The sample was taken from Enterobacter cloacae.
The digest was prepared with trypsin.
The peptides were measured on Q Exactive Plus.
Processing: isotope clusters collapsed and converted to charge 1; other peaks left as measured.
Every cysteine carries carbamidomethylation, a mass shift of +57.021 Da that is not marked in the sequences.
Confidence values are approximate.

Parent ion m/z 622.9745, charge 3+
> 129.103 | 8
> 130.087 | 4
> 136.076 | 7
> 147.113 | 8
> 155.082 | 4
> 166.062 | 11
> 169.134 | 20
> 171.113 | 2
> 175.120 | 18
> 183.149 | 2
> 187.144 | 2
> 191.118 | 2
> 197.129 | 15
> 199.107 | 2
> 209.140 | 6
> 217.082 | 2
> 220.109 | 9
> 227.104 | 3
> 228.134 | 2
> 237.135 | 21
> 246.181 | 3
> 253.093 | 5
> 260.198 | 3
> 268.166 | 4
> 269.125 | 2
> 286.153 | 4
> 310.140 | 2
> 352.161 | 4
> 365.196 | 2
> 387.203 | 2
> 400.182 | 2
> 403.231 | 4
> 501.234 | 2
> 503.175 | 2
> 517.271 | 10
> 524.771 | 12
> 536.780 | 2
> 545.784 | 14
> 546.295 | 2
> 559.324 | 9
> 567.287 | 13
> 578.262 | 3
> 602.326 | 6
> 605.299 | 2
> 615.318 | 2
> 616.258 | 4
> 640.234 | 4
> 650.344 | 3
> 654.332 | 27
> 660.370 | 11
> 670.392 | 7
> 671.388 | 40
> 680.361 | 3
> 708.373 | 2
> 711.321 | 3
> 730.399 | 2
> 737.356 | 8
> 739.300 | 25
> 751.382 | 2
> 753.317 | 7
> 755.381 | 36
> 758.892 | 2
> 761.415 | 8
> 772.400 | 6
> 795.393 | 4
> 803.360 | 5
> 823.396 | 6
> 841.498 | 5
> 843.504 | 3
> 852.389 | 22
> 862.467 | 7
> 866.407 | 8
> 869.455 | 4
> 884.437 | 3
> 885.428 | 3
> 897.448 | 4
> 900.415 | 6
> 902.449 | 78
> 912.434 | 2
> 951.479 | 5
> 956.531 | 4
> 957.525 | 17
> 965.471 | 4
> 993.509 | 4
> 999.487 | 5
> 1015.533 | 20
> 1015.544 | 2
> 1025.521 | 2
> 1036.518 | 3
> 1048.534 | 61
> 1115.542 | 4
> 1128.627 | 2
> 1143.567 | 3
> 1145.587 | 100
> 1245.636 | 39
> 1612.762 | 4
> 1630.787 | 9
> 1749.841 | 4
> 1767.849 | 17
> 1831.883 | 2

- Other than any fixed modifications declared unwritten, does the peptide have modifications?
  The answer is no.

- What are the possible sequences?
  VHDTDGNLIFTHNLDR [0.99]

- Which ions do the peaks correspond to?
  175.120: y1; 209.140: a2; 237.135: b2; 352.161: b3; 365.196: int HNL; 400.182: int DGNL; 403.231: y3; 517.271: y4; 650.344: y11^2; 654.332: y5; 739.300: b7; 755.381: y6; 852.389: b8; 884.437: y15^2; 885.428: y7-17; 902.449: y7; 965.471: b9; 1015.533: y8; 1128.627: y9; 1612.762: y14-18; 1630.787: y14; 1749.841: y15-18; 1767.849: y15

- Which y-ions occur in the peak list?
  y1, y3, y4, y5, y6, y7, y8, y9, y11, y14 and y15.